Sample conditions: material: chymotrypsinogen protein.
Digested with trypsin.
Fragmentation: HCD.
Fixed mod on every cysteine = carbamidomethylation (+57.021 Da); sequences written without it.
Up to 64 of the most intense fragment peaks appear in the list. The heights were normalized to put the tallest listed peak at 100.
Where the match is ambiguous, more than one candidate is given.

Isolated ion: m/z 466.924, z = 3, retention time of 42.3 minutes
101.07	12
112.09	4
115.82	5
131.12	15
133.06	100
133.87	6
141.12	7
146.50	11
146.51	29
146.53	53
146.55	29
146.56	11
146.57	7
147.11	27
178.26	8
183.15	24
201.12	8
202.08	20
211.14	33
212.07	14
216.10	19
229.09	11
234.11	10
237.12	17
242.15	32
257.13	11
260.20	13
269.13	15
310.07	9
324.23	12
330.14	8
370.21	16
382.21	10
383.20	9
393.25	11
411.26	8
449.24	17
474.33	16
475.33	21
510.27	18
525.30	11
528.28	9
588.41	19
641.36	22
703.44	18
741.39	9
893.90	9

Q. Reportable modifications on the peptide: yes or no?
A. No modifications to list.

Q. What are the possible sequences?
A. LQQASLPLLSNTN [0.99]

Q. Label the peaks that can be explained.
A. y_1 = 133.06; b_2 = 242.15; b_6 = 641.36; y_2-H2O = 216.10; b_5-H2O = 510.27; b_3 = 370.21; internal LPL = 324.23; imm. Q = 101.07; y_2 = 234.11; b_5 = 528.28; internal SLPL = 411.26; y_3-H2O = 330.14

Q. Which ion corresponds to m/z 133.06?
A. The ion y_1 gives the peak at m/z 133.06; it corresponds to the last residue (N), charge 1+.

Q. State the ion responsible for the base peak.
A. The signal at m/z 133.06 is annotated y_1: the last residue (N), charge 1+.

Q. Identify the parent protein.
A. Chymotrypsinogen A (P00766, Bos taurus), residues 155 to 167; number of other genes with the same peptide: 1.